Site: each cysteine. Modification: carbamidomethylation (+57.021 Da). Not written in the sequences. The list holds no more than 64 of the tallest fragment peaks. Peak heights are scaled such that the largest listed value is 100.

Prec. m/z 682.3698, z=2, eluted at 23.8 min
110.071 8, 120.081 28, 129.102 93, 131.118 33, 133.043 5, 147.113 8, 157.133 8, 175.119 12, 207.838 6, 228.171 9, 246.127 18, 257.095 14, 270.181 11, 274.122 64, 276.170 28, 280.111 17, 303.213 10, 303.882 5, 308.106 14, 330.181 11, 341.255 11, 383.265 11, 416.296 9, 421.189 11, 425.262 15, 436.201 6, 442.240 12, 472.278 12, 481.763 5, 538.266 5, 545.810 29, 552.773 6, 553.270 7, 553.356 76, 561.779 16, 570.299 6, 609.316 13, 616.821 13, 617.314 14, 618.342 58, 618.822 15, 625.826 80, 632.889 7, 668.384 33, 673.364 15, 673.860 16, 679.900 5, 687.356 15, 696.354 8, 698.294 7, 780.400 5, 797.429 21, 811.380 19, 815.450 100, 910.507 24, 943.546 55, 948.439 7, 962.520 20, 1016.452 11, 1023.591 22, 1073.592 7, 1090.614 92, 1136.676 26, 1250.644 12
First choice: ICFKFDHLRK - 99%
Modifications: only the fixed ones | Mass error: +1.5 ppm | Protein match: F-actin-capping protein subunit alpha-2 (CAPZA2, P47755) | Location: 94-103 | Taxon: Homo sapiens | Precursor neutral mass: 1362.725 Da
Fragment annotation:
110.071 → imm(H)
120.081 → imm(F)
129.102 → y1-H2O
133.043 → imm(C(cam))
147.113 → y1
246.127 → a2
274.122 → b2
276.170 → int. FK
280.111 → int. CF-CO
303.213 → y2
308.106 → int. CF
416.296 → y3
421.189 → b3
436.201 → int. CFK
472.278 → y7++
538.266 → int. FKFD
545.810 → y8++
553.356 → y4
609.316 → b9++
616.821 → y9-H2O++
617.314 → y9-NH3++
625.826 → y9++
668.384 → y5
673.364 → precursor-H2O++
673.860 → precursor-NH3++
696.354 → b5
811.380 → b6
815.450 → y6
943.546 → y7
948.439 → b7
1073.592 → y8-NH3
1090.614 → y8
1250.644 → y9

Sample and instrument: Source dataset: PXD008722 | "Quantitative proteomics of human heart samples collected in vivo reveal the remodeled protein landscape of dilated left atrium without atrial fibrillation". The biological source of the sample is Homo sapiens. Recorded for this sample: material: right atrium biopsy; clinical group: mitral valve regurgitation; fraction: 6. Proteins were proteolysed with trypsin. Data were collected with HCD fragmentation on Q Exactive.